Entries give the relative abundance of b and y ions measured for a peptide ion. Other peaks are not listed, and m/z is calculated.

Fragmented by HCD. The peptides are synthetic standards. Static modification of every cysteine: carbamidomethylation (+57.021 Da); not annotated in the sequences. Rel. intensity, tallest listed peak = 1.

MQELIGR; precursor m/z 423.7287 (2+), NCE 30
'175.119' '0.15' y1
'229.658' '0.01' y4 2+
'232.140' '0.20' y2
'260.106' '0.23' b2
'345.224' '0.18' y3
'358.208' '0.01' y6 2+
'389.149' '0.08' b3
'458.309' '0.32' y4
'587.351' '1.00' y5
'715.410' '0.33' y6

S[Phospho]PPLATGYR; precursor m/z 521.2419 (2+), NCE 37
'175.119' '0.20' y1
'338.182' '0.01' y2
'389.216' '0.09' y7 2+
'395.204' '0.07' y3
'437.743' '0.09' y8 2+
'496.251' '0.13' y4
'567.289' '0.38' y5
'680.373' '0.77' y6
'777.425' '1.00' y7

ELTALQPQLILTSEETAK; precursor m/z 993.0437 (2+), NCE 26
'243.134' '0.03' b2
'344.182' '0.04' b3
'415.219' '0.15' b4
'528.303' '0.20' b5
'577.283' '0.01' y5
'656.361' '0.22' b6
'664.315' '0.04' y6
'665.367' '0.07' y12 2+
'729.396' '0.04' y13 2+
'765.362' '0.06' y7
'871.980' '0.03' y16 2+
'878.447' '0.10' y8
'991.531' '0.07' y9
'994.557' '0.02' b9
'1104.615' '0.03' y10
'1107.641' '0.02' b10
'1232.673' '0.02' y11
'1329.726' '1.00' y12
'1457.785' '0.17' y13
'1570.869' '0.04' y14

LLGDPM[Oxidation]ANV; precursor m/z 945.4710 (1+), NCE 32
'227.175' '0.06' b2
'232.129' '0.02' y2
'284.197' '0.01' b3
'303.166' '0.02' y3
'399.224' '0.10' b4
'450.202' '0.05' y4
'496.277' '0.04' b5
'547.254' '1.00' y5
'643.312' '0.12' b6
'662.281' '0.02' y6
'714.349' '0.15' b7
'719.303' '0.02' y7
'828.392' '0.06' b8
'832.387' '0.02' y8

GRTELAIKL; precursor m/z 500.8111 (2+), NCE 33
'132.102' '0.07' y1
'214.130' '0.02' b2
'260.197' '0.48' y2
'314.674' '0.03' b6 2+
'315.178' '0.02' b3
'373.281' '0.03' y3
'444.220' '0.05' b4
'557.304' '0.15' b5
'628.341' '1.00' b6
'741.425' '0.90' b7
'869.520' '0.05' b8

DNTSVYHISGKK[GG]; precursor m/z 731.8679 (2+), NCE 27
'230.077' '0.25' b2
'261.156' '0.57' y1
'331.125' '0.18' b3
'389.251' '0.11' y2
'392.227' '0.04' y6 2+
'418.157' '0.13' b4
'446.272' '0.29' y3
'473.759' '0.07' y7 2+
'517.225' '0.12' b5
'523.293' '0.11' y8 2+
'533.304' '0.69' y4
'566.809' '0.21' y9 2+
'617.333' '0.38' y10 2+
'646.388' '0.46' y5
'674.354' '0.41' y11 2+
'783.447' '0.78' y6
'817.348' '0.37' b7
'930.432' '0.38' b8
'946.510' '1.00' y7
'1017.464' '0.19' b9
'1045.579' '0.28' y8
'1074.485' '0.04' b10
'1132.611' '0.29' y9
'1202.580' '0.35' b11
'1233.659' '0.09' y10

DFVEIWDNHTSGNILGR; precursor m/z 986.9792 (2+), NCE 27
'175.119' '0.10' y1
'232.140' '0.37' y2
'263.103' '0.57' b2
'345.224' '0.21' y3
'362.171' '0.45' b3
'458.309' '0.10' y4
'491.214' '0.88' b4
'592.294' '0.08' y11 2+
'604.298' '0.30' b5
'629.373' '0.17' y6
'685.334' '0.40' y12 2+
'716.405' '0.27' y7
'741.876' '0.43' y13 2+
'790.377' '0.09' b6
'806.397' '0.29' y14 2+
'817.453' '0.56' y8
'855.932' '0.17' y15 2+
'905.404' '0.08' b7
'929.466' '0.13' y16 2+
'954.512' '0.42' y9
'1068.554' '0.41' y10
'1156.506' '0.10' b9
'1183.581' '0.66' y11
'1257.553' '0.14' b10
'1344.585' '0.09' b11
'1369.661' '1.00' y12
'1482.745' '0.21' y13
'1611.787' '0.12' y14
'1628.734' '0.10' b14

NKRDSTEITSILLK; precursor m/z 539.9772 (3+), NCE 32
'147.113' '0.50' y1
'187.144' '0.05' y3 2+
'257.640' '0.06' b4 2+
'260.197' '0.36' y2
'301.156' '0.03' b5 2+
'337.726' '0.03' y6 2+
'351.680' '0.06' b6 2+
'373.281' '0.22' y3
'394.268' '0.03' y7 2+
'416.201' '0.47' b7 2+
'472.743' '0.26' b8 2+
'486.365' '0.11' y4
'514.273' '0.11' b4
'523.267' '0.10' b9 2+
'566.783' '0.26' b10 2+
'573.397' '0.40' y5
'601.305' '0.08' b5
'623.325' '0.21' b11 2+
'674.445' '1.00' y6
'679.867' '0.11' b12 2+
'688.393' '0.11' y12 2+
'702.353' '0.10' b6
'736.409' '0.03' b13 2+
'752.441' '0.04' y13 2+
'787.529' '0.35' y7
'831.396' '0.51' b7
'916.571' '0.11' y8
'944.480' '0.09' b8
'1132.559' '0.03' b10
'1245.643' '0.03' b11

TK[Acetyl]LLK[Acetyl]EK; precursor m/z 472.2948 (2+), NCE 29
'147.113' '0.19' y1
'272.160' '0.52' b2
'276.155' '0.08' y2
'385.245' '0.15' b3
'421.771' '0.13' y6 2+
'446.261' '0.32' y3
'498.329' '0.04' b4
'559.345' '0.38' y4
'672.429' '1.00' y5
'797.477' '0.01' b6
'842.535' '0.11' y6

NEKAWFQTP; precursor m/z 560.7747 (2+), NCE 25
'116.071' '1.00' y1
'217.118' '0.55' y2
'244.093' '0.12' b2
'452.719' '0.22' b7 2+
'503.243' '0.41' b8 2+
'629.304' '0.23' b5
'776.373' '0.13' b6
'877.457' '0.11' y7
'904.431' '0.44' b7
'1005.479' '0.83' b8

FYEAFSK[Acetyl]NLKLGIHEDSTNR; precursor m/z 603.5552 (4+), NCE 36
'175.119' '0.27' y1
'289.162' '0.06' y2
'311.139' '0.44' b2
'390.210' '0.06' y3
'429.689' '0.85' y7 2+
'440.182' '0.11' b3
'477.242' '0.83' y4
'486.231' '0.04' y8 2+
'514.741' '0.17' y9 2+
'515.237' '0.04' b8 2+
'556.301' '0.18' y14 3+
'571.283' '0.42' y10 2+
'571.779' '0.14' b9 2+
'585.311' '0.34' y15 3+
'592.269' '0.72' y5
'634.334' '0.26' y16 3+
'635.331' '0.58' y11 2+
'635.827' '0.34' b10 2+
'658.013' '0.12' y17 3+
'691.873' '0.28' y12 2+
'692.369' '0.17' b11 2+
'721.311' '1.00' y6
'748.894' '0.48' y13 2+
'833.947' '0.25' y14 2+
'858.370' '0.90' y7
'877.463' '0.57' y15 2+
'950.997' '0.17' y16 2+
'971.454' '0.13' y8
'986.516' '0.16' y17 2+
'1028.476' '0.89' y9
'1029.468' '0.47' b8
'1141.560' '0.66' y10
'1142.552' '0.45' b9
'1269.655' '0.25' y11
'1270.647' '0.15' b10
'1382.739' '0.05' y12
'1383.731' '0.04' b11
'1496.782' '0.04' y13

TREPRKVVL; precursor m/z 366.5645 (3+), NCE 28
'132.102' '0.59' y1
'231.170' '0.09' y2
'258.156' '0.18' b2
'320.680' '0.04' b5 2+
'356.247' '0.72' y6 2+
'384.727' '0.46' b6 2+
'387.199' '1.00' b3
'420.769' '0.24' y7 2+
'434.262' '0.79' b7 2+
'483.796' '0.97' b8 2+
'640.353' '0.02' b5
'867.516' '0.01' b7

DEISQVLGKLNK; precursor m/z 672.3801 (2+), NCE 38
'147.113' '0.08' y1
'245.077' '1.00' b2
'261.156' '0.18' y2
'358.161' '0.19' b3
'374.240' '0.14' y3
'445.193' '0.07' b4
'493.803' '0.05' y9 2+
'502.335' '0.07' y4
'550.345' '0.02' y10 2+
'559.356' '0.29' y5
'573.251' '0.03' b5
'614.867' '0.01' y11 2+
'672.320' '0.04' b6
'672.440' '0.28' y6
'771.509' '0.19' y7
'899.567' '0.04' y8
'986.599' '0.21' y9
'1083.604' '0.02' b10
'1099.683' '0.02' y10